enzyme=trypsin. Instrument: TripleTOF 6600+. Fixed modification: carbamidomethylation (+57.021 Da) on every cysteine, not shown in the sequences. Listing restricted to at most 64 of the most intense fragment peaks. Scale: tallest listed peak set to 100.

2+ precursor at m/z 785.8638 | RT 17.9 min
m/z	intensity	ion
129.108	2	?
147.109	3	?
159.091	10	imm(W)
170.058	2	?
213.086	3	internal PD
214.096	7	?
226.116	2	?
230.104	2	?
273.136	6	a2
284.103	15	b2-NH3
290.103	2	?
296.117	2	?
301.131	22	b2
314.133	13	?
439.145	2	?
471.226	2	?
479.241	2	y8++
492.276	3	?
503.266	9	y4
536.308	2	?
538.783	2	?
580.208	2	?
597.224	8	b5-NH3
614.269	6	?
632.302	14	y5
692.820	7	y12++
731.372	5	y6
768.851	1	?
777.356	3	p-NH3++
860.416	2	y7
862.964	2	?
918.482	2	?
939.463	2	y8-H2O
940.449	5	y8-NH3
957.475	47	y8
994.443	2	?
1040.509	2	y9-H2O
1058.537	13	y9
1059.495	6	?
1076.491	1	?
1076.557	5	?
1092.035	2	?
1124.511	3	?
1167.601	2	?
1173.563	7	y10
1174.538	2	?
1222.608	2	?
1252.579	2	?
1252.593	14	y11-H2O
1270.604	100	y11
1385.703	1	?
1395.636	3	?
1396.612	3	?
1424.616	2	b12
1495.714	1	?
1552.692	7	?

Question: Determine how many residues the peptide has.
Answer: The peptide is 13 residues long.

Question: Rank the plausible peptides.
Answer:
* WNPDTPEVEPQMK, very high

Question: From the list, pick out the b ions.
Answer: b2 and b12.